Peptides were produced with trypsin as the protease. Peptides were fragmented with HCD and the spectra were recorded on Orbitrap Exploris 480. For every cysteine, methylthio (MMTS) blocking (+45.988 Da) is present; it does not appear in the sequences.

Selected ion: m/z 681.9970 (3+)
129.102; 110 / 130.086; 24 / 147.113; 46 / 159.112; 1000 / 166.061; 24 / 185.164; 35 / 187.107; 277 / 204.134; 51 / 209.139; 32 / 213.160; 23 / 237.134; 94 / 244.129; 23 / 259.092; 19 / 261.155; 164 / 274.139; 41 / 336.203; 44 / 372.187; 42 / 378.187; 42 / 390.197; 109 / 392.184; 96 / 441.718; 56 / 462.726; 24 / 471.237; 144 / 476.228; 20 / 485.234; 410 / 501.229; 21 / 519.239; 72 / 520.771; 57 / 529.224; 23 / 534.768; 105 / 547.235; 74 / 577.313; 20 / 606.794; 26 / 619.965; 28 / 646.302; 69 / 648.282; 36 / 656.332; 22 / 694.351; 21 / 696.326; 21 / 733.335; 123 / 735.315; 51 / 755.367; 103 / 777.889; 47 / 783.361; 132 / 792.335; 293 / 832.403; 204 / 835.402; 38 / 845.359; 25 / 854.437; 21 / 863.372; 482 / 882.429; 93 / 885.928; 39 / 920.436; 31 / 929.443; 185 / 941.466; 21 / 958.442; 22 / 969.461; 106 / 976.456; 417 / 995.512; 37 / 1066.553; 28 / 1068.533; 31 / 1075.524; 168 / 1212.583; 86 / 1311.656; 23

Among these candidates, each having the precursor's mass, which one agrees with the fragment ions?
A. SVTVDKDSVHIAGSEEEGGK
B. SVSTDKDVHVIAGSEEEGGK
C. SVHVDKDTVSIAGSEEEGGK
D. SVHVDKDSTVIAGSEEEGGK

Answer: B
The number of matched b and y ions is 17 for A, 27 for B, 16 for C and 17 for D.

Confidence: 0.99
Fragment assignments:
159.112 → a2
863.372 → y9
976.456 → y10
485.234 → b9++
792.335 → y8
187.107 → b2
832.403 → b8
929.443 → y18++
1075.524 → y11
261.155 → y3
733.335 → b7
129.102 → y1-H2O
390.197 → y4
969.461 → b9
534.768 → b10++
237.134 → int(VH)
1212.583 → y12
519.239 → y5
204.134 → y2
735.315 → y7
777.889 → y15++
147.113 → y1
336.203 → int(VHV)
372.187 → y4-H2O
274.139 → b3
885.928 → y17++
835.402 → y16++
648.282 → y6
185.164 → int(VI-CO)
209.139 → int(VH-CO)
920.436 → y18-H2O++
1068.533 → b10
619.965 → y18+++
606.794 → y12++
845.359 → y9-H2O
130.086 → y1-NH3
1311.656 → y13
213.160 → int(VI)
244.129 → y3-NH3
656.332 → y13++
958.442 → y10-H2O
941.466 → a9
501.229 → y5-H2O
476.228 → b9-H2O++
259.092 → int(EE)